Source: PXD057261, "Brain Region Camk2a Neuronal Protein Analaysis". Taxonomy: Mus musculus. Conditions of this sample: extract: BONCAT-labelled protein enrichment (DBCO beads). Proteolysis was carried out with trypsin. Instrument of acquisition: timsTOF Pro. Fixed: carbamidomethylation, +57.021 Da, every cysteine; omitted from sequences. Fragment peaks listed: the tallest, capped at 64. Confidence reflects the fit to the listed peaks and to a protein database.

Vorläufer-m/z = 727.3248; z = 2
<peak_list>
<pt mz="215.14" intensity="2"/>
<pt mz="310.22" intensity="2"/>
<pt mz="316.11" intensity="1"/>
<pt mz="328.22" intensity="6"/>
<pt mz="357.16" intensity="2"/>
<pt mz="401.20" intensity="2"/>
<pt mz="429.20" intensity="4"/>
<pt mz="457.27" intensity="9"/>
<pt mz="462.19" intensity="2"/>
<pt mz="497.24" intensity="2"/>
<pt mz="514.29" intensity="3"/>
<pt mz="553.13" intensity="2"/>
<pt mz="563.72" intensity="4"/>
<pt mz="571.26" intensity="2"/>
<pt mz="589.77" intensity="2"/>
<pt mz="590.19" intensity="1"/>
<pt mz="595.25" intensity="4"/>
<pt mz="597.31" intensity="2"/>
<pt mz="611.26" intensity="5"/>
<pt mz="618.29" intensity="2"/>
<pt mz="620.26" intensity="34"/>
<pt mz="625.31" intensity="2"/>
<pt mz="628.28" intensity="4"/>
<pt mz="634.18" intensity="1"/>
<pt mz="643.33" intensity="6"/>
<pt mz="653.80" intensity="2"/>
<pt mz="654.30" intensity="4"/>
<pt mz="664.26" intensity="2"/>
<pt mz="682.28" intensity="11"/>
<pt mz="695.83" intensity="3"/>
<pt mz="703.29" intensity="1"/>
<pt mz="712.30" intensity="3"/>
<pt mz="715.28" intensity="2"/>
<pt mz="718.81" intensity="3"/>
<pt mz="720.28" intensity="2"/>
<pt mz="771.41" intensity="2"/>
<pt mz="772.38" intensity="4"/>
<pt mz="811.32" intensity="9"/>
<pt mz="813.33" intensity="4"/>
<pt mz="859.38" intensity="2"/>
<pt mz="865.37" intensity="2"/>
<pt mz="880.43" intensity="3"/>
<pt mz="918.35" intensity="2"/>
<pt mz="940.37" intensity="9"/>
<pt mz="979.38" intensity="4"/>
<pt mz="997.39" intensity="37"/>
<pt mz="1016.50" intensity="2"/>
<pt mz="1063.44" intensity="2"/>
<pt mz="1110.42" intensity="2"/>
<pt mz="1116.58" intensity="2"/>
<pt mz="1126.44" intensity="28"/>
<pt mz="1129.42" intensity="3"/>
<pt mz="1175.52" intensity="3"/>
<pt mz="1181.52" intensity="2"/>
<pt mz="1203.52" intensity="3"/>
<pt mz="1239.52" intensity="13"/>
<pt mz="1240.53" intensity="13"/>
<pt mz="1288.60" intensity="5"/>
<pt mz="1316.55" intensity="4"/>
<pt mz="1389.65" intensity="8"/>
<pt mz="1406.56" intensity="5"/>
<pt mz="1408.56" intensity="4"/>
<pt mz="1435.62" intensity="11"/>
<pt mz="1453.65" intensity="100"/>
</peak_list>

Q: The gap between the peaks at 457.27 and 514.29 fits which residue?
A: The gap equals 57.02 and corresponds to glycine (G), which has a residue mass of 57.02.

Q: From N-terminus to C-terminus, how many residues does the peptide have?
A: 13 residues long.

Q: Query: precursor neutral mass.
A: It is 1452.635 Da, since (m/z − 1.00728) × 2 gives that value.

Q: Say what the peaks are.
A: 595.25 -> y(5), 682.28 -> y(6) +S, 811.32 -> y(7) +E, 940.37 -> y(8) +E, 997.39 -> y(9) +G, 1126.44 -> y(10) +E, 563.72 -> y(10)^2+, 1239.52 -> y(11) +L, 620.26 -> y(11)^2+, 215.14 -> b(2) +TL, 328.22 -> b(3) +L, 457.27 -> b(4) +E, 514.29 -> b(5) +G, 643.33 -> b(6) +E, 772.38 -> b(7) +E, 653.80 -> b(12)^2+, 979.38 -> y(9)-H2O, 1175.52 -> y(11)-CH4SO, 611.26 -> y(11)-H2O^2+, 625.31 -> b(6)-H2O, 1288.60 -> b(12)-H2O, 718.81 -> precursor-NH3^2+, 1453.65 -> precursor, 316.11 -> int EGE, 429.20 -> int LEGE, 1240.53 -> y(11) 13C

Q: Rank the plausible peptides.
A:
- TLLEGEESRM(+15.99)SGE	confident

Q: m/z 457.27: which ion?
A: You are looking at b(4) at m/z 457.27, which corresponds to the first 4 residues (TLLE), charge 1+.

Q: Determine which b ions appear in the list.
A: b2, b3, b4, b5, b6, b7 and b12.

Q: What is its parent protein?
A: Keratin, type II cytoskeletal 1 (KRT1, P04264, Homo sapiens), residues 484 to 496.